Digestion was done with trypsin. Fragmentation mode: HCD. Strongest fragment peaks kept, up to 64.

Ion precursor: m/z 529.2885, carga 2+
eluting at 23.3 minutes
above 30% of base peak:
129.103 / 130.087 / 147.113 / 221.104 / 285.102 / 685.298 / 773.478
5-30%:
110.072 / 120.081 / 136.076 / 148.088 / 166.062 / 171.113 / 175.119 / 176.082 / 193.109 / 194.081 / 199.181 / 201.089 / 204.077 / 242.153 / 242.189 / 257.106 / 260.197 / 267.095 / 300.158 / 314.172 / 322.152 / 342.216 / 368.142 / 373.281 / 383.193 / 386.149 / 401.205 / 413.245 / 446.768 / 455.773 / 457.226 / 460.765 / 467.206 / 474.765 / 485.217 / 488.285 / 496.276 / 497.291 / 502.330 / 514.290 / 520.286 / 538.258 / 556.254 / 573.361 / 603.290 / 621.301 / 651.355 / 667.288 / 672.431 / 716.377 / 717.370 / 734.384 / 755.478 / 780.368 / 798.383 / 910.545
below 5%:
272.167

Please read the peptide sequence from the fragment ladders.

Neutral precursor mass: 1056.562 Da, from m/z 529.2885 at charge 2+.

In the y series, reading runs from the C-terminus and begins at water plus a proton (19.018):
y1 147.113: +128.095 = K
y2 260.197: +113.084 = L/I
y3 373.281: +113.084 = L/I
y4 502.330: +129.049 = E
y5 573.361: +71.031 = A
y6 672.431: +99.070 = V
y7 773.478: +101.047 = T
y8 910.545: +137.067 = H
Subtract the last y ion from the whole peptide (MH+): 147.02 = M(+15.99)

b ions: N-terminus first, starting mass one proton (1.007):
b2 285.102: +284.095 = a gap, perhaps H + M(+15.99)
b3 386.149: +101.047 = T
b4 485.217: +99.068 = V
b5 556.254: +71.037 = A
b6 685.298: +129.044 = E
b7 798.383: +113.085 = L/I
Last b ion to MH+ minus water: 241.18 = a gap, perhaps K + L/I

The peptide in the match is M(+15.99)HTVAELIK, at 1056.564 Da by calculation. These steps cannot tell L from I.

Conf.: 0.99
Peaks accounted for: [(110.072, "H immonium"), (129.103, "y1-H2O"), (130.087, "y1-NH3"), (147.113, "y1"), (171.113, "internal VA"), (201.089, "internal AE"), (221.104, "b2-CH4SO"), (257.106, "a2"), (260.197, "y2"), (267.095, "b2-H2O"), (285.102, "b2"), (300.158, "internal VAE"), (314.172, "internal AEL"), (322.152, "b3-CH4SO"), (368.142, "b3-H2O"), (373.281, "y3"), (386.149, "b3"), (401.205, "internal TVAE"), (446.768, "y8-H2O^2"), (455.773, "y8^2"), (457.226, "a4"), (467.206, "b4-H2O"), (485.217, "b4"), (497.291, "prec-CH4SO^2"), (502.330, "y4"), (520.286, "prec-H2O^2"), (556.254, "b5"), (573.361, "y5"), (621.301, "b6-CH4SO"), (667.288, "b6-H2O"), (672.431, "y6"), (685.298, "b6"), (734.384, "b7-CH4SO"), (773.478, "y7"), (780.368, "b7-H2O"), (798.383, "b7"), (910.545, "y8")]